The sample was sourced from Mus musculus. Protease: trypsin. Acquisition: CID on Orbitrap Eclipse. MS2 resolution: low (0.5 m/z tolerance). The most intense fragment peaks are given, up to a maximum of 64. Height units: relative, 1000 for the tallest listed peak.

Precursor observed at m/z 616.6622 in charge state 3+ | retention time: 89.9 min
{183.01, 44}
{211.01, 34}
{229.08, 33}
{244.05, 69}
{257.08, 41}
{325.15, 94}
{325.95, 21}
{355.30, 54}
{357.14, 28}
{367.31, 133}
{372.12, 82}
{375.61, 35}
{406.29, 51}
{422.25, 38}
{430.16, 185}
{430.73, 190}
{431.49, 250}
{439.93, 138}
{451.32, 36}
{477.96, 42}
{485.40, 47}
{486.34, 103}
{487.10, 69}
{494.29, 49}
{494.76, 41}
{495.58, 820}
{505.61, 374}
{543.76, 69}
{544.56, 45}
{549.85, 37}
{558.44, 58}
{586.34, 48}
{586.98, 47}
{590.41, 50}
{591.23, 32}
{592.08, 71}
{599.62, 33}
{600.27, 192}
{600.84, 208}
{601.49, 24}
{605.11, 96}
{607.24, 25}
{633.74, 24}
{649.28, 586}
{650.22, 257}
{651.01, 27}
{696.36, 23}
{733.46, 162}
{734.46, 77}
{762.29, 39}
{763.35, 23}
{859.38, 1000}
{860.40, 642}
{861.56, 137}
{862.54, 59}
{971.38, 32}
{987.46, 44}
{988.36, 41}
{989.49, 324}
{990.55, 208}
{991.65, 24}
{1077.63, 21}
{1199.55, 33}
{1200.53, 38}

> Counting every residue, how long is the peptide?
Residue count: 13.

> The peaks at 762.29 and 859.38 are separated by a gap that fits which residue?
Spacing 97.09 -> proline (P), residue mass 97.05.

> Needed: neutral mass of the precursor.
Neutral mass = 3 × (m/z − 1.00728) = 1846.965 Da.

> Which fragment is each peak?
325.15 (y5++), 367.31 (b4++), 406.29 (b1), 430.16 (y7++), 431.49 (b5++), 486.34 (b6-H2O++), 494.29 (y8++), 495.58 (b6++), 558.44 (y9++), 590.41 (a3), 600.84 (b8++), 649.28 (y5), 650.22 (y5 isotope), 733.46 (b4), 734.46 (b4 isotope), 762.29 (y6), 763.35 (y6 isotope), 859.38 (y7), 860.40 (y7 isotope), 987.46 (y8), 989.49 (b6), 990.55 (b6 isotope)

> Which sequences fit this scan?
(+304.21)-TVLDQQPIPMMDR - 0.99

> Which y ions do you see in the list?
y5, y6, y7, y8 and y9.